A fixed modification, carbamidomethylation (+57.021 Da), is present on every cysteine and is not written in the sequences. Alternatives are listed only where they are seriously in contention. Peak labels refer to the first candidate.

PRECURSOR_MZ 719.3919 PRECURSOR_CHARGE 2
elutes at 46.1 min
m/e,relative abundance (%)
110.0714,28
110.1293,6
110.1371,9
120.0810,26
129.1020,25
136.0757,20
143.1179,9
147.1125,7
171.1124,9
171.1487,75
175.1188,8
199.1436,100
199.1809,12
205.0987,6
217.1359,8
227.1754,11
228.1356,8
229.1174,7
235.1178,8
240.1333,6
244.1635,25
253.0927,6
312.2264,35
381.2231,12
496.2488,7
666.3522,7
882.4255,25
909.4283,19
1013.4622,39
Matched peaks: 147.1125 -> y1, 244.1635 -> y2, 381.2231 -> y3, 496.2488 -> y4, 666.3522 -> y6, 882.4255 -> y8, 1013.4622 -> y9, 199.1436 -> b2, 312.2264 -> b3, 129.1020 -> y1-H2O, 171.1487 -> a2, 143.1179 -> GI-CO internal, 171.1124 -> GI internal, 199.1809 -> LL-CO internal, 227.1754 -> LL internal, 229.1174 -> ID internal, 235.1178 -> HP internal, 253.0927 -> DH internal, 110.0714 -> immonium H
Assignment: VVLLMTDGIDHPK
Probability correct: 99%
Close rivals: nothing close
Modifications: none
Monoisotopic mass: 1436.7697 Da
Precursor error: -0.3 ppm
Bond coverage: 9 of 12
Source protein: Collagen alpha-1(XXVIII) chain (COL28A1, Q2UY09)
Species: Homo sapiens
Residues whose order the peaks leave open: T6-D7, G8-I9

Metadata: Sample species: Homo sapiens. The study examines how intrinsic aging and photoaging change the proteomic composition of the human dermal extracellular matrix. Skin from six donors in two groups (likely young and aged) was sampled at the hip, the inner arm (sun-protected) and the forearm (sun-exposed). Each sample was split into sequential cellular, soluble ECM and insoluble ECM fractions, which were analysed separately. Recorded for this sample: material: skin, forearm (sun-exposed). Protease for the digest: trypsin. The peptides were measured on LTQ Orbitrap Velos.